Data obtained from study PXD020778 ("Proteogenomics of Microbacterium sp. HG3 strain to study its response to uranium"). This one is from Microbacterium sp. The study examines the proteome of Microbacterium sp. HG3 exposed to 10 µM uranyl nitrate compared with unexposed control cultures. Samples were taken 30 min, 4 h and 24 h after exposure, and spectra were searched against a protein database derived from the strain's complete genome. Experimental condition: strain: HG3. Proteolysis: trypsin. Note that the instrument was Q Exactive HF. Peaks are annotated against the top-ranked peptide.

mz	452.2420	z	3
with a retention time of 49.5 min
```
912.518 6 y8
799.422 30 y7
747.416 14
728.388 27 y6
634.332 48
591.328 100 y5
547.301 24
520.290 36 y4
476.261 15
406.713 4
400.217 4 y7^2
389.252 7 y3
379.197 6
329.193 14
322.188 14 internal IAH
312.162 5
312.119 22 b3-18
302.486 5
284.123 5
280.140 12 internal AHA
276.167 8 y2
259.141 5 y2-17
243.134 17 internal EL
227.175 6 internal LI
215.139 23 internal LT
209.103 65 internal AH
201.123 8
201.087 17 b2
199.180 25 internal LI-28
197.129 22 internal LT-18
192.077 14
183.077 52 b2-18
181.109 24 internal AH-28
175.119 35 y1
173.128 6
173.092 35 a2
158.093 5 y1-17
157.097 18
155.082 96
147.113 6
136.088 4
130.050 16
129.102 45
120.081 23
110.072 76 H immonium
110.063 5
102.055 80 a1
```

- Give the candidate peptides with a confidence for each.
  {"EAELIAHAMLTR": "99%"}

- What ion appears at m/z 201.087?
  m/z 201.087 is labelled b2, which refers to the first 2 residues (EA), charge 1+.